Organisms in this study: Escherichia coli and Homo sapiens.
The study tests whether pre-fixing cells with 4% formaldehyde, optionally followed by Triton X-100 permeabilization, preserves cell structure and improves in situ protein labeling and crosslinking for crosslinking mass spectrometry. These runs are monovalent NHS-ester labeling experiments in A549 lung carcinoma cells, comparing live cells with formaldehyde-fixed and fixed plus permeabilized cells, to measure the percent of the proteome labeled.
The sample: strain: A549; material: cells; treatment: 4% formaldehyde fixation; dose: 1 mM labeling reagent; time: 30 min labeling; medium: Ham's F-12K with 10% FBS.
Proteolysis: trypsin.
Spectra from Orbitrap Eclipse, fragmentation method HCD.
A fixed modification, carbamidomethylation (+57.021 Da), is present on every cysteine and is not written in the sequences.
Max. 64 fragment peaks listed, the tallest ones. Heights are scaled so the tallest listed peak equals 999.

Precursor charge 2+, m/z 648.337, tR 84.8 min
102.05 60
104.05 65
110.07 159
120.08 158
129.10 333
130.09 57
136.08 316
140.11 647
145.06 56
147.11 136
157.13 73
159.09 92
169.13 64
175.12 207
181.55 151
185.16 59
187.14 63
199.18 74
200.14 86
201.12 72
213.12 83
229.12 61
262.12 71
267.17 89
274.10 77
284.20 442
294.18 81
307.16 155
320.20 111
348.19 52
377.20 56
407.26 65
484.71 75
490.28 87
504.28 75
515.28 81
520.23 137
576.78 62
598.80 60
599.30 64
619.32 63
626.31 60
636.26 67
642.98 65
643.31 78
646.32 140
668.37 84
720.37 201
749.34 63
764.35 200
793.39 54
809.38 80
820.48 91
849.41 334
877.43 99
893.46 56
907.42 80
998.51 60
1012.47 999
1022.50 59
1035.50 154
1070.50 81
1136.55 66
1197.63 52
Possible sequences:
1. VK[Propionyl]YETELAMR, 0.90
PTMs: propionylation on K2; Elemental formula: C57H94N14O18S; Intensity explained: 37%; Protein's organism: Homo sapiens; Precursor neutral mass: 1294.659 Da
Annotated peaks:
m/z 1012.47: y8+
m/z 284.20: b2+
m/z 849.41: y7+
m/z 136.08: imm(Y)
m/z 175.12: y1+
m/z 720.37: y6+
m/z 267.17: b2-NH3+
m/z 490.28: y4+
m/z 104.05: imm(M)
m/z 599.30: y9++ isotope
m/z 619.32: y5+
m/z 598.80: y9++
m/z 102.05: imm(E)
m/z 377.20: y3+